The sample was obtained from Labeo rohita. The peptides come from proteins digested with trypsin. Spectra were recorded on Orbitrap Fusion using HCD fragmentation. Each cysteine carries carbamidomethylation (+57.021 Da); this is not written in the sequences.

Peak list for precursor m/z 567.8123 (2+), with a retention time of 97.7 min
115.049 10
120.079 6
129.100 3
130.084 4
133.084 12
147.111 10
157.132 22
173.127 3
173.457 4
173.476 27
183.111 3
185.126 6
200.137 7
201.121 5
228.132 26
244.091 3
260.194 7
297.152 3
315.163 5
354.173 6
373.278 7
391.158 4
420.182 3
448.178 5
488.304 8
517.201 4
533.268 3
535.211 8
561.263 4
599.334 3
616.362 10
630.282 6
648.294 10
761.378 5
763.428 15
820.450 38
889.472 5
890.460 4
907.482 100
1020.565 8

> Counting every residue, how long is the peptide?
It has 10 residues.

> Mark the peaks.
147.111	y1 +K
260.194	y2 +L
373.278	y3 +L
616.362	y5 +EN
1020.565	y9
420.182	b4
648.294	b6 +VE
129.100	y1-H2O
130.084	y1-NH3
599.334	y5-NH3
630.282	b6-H2O
120.079	immonium F

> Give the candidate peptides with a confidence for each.
NFASVENLLK
How sure: confident
Other contenders: -

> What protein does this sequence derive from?
NLR family CARD domain-containing protein 3 (H4Q32_028392, A0ABQ8LAQ5), residues 526 to 535.